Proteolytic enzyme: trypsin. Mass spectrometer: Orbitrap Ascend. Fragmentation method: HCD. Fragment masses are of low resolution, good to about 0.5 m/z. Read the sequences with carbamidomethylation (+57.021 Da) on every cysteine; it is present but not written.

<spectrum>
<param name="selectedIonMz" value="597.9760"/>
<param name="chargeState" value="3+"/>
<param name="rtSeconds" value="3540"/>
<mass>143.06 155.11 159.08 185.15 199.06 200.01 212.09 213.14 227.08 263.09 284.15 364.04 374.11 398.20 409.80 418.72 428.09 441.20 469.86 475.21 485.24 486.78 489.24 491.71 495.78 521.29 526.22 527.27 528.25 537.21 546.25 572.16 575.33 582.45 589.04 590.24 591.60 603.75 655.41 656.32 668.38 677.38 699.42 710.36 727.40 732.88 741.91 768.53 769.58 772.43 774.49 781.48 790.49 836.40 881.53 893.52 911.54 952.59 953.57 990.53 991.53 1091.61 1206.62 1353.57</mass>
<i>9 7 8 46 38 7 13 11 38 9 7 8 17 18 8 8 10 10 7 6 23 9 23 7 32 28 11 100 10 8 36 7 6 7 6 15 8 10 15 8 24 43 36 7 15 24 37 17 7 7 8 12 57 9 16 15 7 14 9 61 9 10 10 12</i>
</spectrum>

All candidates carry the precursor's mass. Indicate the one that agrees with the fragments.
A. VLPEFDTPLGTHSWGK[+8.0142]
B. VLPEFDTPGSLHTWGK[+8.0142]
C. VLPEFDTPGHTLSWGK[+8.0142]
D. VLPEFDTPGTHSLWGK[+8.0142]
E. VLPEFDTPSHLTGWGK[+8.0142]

It is C, VLPEFDTPGHTLSWGK[+8.0142].

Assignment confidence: 99%
Fragment matches: {"155.11": "y_1+", "212.09": "y_2+", "398.20": "y_3+", "485.24": "y_4+", "699.42": "y_6+", "836.40": "y_7+", "418.72": "y_7++", "893.52": "y_8+", "990.53": "y_9+", "495.78": "y_9++", "1091.61": "y_10+", "546.25": "y_10++", "1206.62": "y_11+", "603.75": "y_11++", "1353.57": "y_12+", "677.38": "y_12++", "741.91": "y_13++", "790.49": "y_14++", "527.27": "y_14+++", "486.78": "y_9-H2O++", "537.21": "y_10-H2O++", "668.38": "y_12-H2O++", "732.88": "y_13-H2O++", "781.48": "y_14-H2O++", "441.20": "b_8-H2O++", "469.86": "b_9-H2O++", "589.04": "b_11-H2O++", "185.15": "a_2+", "774.49": "a_7+", "159.08": "imm W", "991.53": "y_9+ isotope"}